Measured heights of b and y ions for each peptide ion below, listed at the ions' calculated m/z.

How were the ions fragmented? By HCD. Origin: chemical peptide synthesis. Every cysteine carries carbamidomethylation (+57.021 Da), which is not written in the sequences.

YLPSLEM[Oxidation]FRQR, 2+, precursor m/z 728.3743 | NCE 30
175.119 ... 31 (y1), 277.155 ... 21 (b2), 303.178 ... 9 (y2), 377.195 ... 7 (y5²⁺), 459.279 ... 3 (y3), 590.301 ... 100 (y9²⁺), 646.843 ... 10 (y10²⁺), 703.366 ... 3 (b6), 1179.594 ... 18 (y9), 1281.630 ... 3 (b10)

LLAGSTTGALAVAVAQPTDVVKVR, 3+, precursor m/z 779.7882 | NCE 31
175.119 ... 10 (y1), 227.175 ... 77 (b2), 274.187 ... 4 (y2), 298.213 ... 11 (b3), 355.234 ... 7 (b4), 402.282 ... 7 (y3), 408.751 ... 1 (y7²⁺), 442.266 ... 4 (b5), 457.277 ... 25 (y8²⁺), 501.351 ... 5 (y4),
556.825 ... 4 (y10²⁺), 600.419 ... 12 (y5), 641.878 ... 5 (y12²⁺), 644.361 ... 2 (b7), 691.412 ... 4 (y13²⁺), 701.383 ... 2 (b8), 715.446 ... 3 (y6), 726.930 ... 6 (y14²⁺), 772.420 ... 5 (b9), 783.472 ... 7 (y15²⁺),
816.494 ... 5 (y7), 818.991 ... 3 (y16²⁺), 847.502 ... 12 (y17²⁺), 885.504 ... 4 (b10), 898.025 ... 13 (y18²⁺), 913.547 ... 100 (y8), 948.549 ... 8 (y19²⁺), 956.541 ... 9 (b11), 992.065 ... 6 (y20²⁺), 1020.576 ... 19 (y21²⁺),
1041.605 ... 24 (y9), 1055.609 ... 4 (b12), 1056.095 ... 41 (y22²⁺), 1112.637 ... 46 (y23²⁺), 1112.642 ... 46 (y10), 1126.647 ... 6 (b13), 1211.711 ... 20 (y11), 1282.748 ... 35 (y12), 1381.816 ... 14 (y13), 1452.853 ... 10 (y14),
1565.937 ... 4 (y15)

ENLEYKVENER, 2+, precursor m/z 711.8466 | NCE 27
175.119 ... 19 (y1), 244.093 ... 63 (b2), 304.162 ... 5 (y2), 357.177 ... 34 (b3), 387.709 ... 5 (y6²⁺), 418.204 ... 23 (y3), 486.219 ... 31 (b4), 533.762 ... 14 (y8²⁺), 547.247 ... 53 (y4), 590.304 ... 55 (y9²⁺),
646.315 ... 90 (y5), 647.325 ... 65 (y10²⁺), 649.283 ... 11 (b5), 774.410 ... 82 (y6), 777.378 ... 3 (b6), 876.446 ... 12 (b7), 937.474 ... 100 (y7), 1005.489 ... 5 (b8), 1066.516 ... 53 (y8), 1119.532 ... 2 (b9),
1179.600 ... 15 (y9), 1248.574 ... 3 (b10)

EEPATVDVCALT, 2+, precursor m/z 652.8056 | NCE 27
120.066 ... 36 (y1), 233.150 ... 77 (y2), 259.092 ... 64 (b2), 464.217 ... 35 (y4), 627.298 ... 43 (b6), 742.325 ... 27 (b7), 841.394 ... 55 (b8), 1001.424 ... 23 (b9), 1046.519 ... 66 (y10), 1072.462 ... 100 (b10)

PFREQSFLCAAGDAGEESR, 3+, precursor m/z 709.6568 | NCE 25
175.119 ... 9 (y1), 262.151 ... 7 (y2), 391.194 ... 6 (y3), 401.230 ... 5 (b3), 446.719 ... 20 (b7²⁺), 481.712 ... 6 (y10²⁺), 503.261 ... 23 (b8²⁺), 561.728 ... 10 (y11²⁺), 577.258 ... 36 (y5), 583.277 ... 26 (b9²⁺),
618.795 ... 33 (b10²⁺), 648.295 ... 32 (y6), 654.314 ... 24 (b11²⁺), 658.331 ... 16 (b5), 682.824 ... 7 (b12²⁺), 740.338 ... 19 (b13²⁺), 745.363 ... 12 (b6), 763.322 ... 19 (y7), 775.856 ... 7 (b14²⁺), 820.343 ... 100 (y8),
891.380 ... 60 (y9), 892.431 ... 39 (b7), 962.417 ... 38 (y10), 1005.515 ... 30 (b8), 1122.448 ... 25 (y11), 1165.546 ... 8 (b9), 1236.583 ... 7 (b10)

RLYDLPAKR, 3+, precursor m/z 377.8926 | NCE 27
175.119 ... 7 (y1), 236.156 ... 44 (y4²⁺), 270.192 ... 4 (b2), 274.645 ... 1 (b4²⁺), 292.698 ... 14 (y5²⁺), 303.214 ... 5 (y2), 374.251 ... 21 (y3), 431.743 ... 1 (y7²⁺), 433.256 ... 8 (b3), 471.304 ... 67 (y4),
488.285 ... 1 (y8²⁺), 548.283 ... 100 (b4), 584.388 ... 2 (y5), 661.367 ... 17 (b5), 699.415 ... 1 (y6), 829.457 ... 1 (b7), 862.478 ... 1 (y7)

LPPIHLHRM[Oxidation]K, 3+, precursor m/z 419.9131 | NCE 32
147.113 ... 34 (y1), 211.144 ... 20 (b2), 294.148 ... 6 (y2), 308.197 ... 4 (b3), 419.229 ... 48 (y6²⁺), 450.249 ... 10 (y3), 475.771 ... 17 (y7²⁺), 524.298 ... 100 (y8²⁺), 558.340 ... 3 (b5), 572.824 ... 25 (y9²⁺),
587.308 ... 24 (y4), 700.392 ... 20 (y5), 837.451 ... 14 (y6)

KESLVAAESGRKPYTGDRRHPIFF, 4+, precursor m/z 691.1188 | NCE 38
166.086 ... 36 (y1), 173.092 ... 9 (b3²⁺), 258.145 ... 15 (b2), 313.155 ... 25 (y2), 363.198 ... 4 (y8³⁺), 486.780 ... 72 (y7²⁺), 523.292 ... 8 (y4), 645.343 ... 23 (y16³⁺), 660.350 ... 6 (y5), 688.357 ... 6 (y17³⁺),
712.036 ... 7 (y18³⁺), 735.715 ... 41 (y19³⁺), 753.386 ... 14 (y12²⁺), 768.738 ... 46 (y20³⁺), 806.433 ... 22 (y21³⁺), 817.434 ... 18 (y13²⁺), 835.443 ... 100 (y22³⁺), 878.458 ... 69 (y23³⁺), 915.478 ... 12 (b9), 972.553 ... 13 (y7),
1144.601 ... 13 (y9), 1152.603 ... 6 (y20²⁺)

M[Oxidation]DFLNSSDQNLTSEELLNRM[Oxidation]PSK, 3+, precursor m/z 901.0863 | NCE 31
147.113 ... 4 (y1), 234.145 ... 3 (y2), 263.070 ... 62 (b2), 331.198 ... 15 (y3), 410.138 ... 100 (b3), 478.233 ... 4 (y4), 523.222 ... 8 (b4), 634.334 ... 3 (y5), 637.265 ... 6 (b5), 660.335 ... 4 (y11²⁺),
710.859 ... 3 (y12²⁺), 724.297 ... 3 (b6), 748.377 ... 13 (y6), 767.401 ... 3 (y13²⁺), 824.422 ... 7 (y14²⁺), 861.461 ... 8 (y7), 888.451 ... 14 (y15²⁺), 945.965 ... 6 (y16²⁺), 974.545 ... 4 (y8), 989.481 ... 18 (y17²⁺),
1032.997 ... 34 (y18²⁺), 1090.018 ... 51 (y19²⁺), 1146.560 ... 21 (y20²⁺), 1220.095 ... 6 (y21²⁺), 1232.630 ... 3 (y10), 1319.662 ... 7 (y11), 1420.710 ... 10 (y12)